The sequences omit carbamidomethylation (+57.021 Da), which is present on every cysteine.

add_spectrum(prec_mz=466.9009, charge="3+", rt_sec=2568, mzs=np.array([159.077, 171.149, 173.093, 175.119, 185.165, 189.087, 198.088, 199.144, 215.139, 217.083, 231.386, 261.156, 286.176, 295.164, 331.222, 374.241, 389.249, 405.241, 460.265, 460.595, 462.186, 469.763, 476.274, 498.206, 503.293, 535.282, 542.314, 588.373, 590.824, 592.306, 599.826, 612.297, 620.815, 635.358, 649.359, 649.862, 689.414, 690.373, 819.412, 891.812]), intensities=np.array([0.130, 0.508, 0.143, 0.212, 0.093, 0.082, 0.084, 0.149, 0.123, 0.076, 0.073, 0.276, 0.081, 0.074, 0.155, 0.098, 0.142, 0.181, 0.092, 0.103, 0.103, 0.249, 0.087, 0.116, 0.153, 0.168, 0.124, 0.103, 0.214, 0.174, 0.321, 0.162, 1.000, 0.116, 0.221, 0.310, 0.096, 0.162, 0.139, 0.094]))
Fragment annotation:
* 175.119 = y1
* 331.222 = y2
* 405.241 = y6++
* 469.763 = y7++
* 535.282 = y8++
* 592.306 = y9++
* 620.815 = y10++
* 159.077 = b2
* 612.297 = y10-NH3++
* 198.088 = b3-H2O
Top candidate: GTGNMEIHLDRR, 99%
PTMs: none
Precursor mass error: -1.8 ppm
Explained intensity: 36%
Backbone bonds with an ion: 7 of 11
From protein: Transcription termination factor Rho (rho, O67031)
Protein's organism: Aquifex aeolicus

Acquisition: Species of origin: Aquifex aeolicus. Conditions of this sample: strain: VF5; material: cells; medium: SME mineral medium with H2/CO2 and thiosulfate; time: late exponential phase; extract: soluble fraction. Protein cleavage by trypsin. Instrument: Q Exactive (fragmentation by HCD).